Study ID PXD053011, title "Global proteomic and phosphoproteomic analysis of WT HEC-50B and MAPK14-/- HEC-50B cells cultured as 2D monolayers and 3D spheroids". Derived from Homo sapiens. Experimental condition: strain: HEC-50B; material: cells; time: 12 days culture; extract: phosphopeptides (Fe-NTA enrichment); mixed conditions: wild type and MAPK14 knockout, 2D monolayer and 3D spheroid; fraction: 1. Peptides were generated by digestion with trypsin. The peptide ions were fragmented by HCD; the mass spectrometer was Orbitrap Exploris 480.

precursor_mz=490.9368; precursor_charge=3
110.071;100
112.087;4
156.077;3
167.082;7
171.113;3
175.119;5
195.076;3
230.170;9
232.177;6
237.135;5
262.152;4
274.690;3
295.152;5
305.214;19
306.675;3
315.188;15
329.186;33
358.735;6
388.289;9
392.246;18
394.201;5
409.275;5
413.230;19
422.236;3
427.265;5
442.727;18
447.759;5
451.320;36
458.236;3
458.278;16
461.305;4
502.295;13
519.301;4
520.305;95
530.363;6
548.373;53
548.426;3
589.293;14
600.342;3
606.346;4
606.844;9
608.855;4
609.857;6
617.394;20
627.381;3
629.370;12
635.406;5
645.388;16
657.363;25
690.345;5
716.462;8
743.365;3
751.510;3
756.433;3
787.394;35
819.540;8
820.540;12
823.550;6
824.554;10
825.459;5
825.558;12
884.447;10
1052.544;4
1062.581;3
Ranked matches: {"[+304.2071]-SQHVS[+79.9663]PK[+304.2071]": "99%"}
PTMs: a TMTpro tag on the N-terminus, phosphorylation on S5 and a TMTpro tag on K7 | Molecular formula: C49[13C]14H106N13[15N]4O20P | Theoretical neutral mass: 1469.7889 Da | Precursor error: -0.2 ppm | Bonds covered: 6 of 6 | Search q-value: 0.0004 | Species: Homo sapiens | Precursor neutral mass: 1469.789 Da | Residues the ladder does not order: none
Ions assigned: 110.071: imm H | 237.135: HV internal | 274.690: y2++ | 305.214: tag ion | 329.186: b3++ | 358.735: y4-H3PO4++ | 392.246: b1 | 413.230: b5-H3PO4++ | 427.265: y5-H3PO4++ | 451.320: y1 | 458.278: prec-H3PO4+++ | 502.295: b2-H2O | 520.305: b2 | 530.363: y2-H2O | 548.373: y2 | 617.394: y3-H3PO4 | 629.370: a3 | 657.363: b3 | 716.462: y4-H3PO4 | 756.433: b4 | 825.459: b5-H3PO4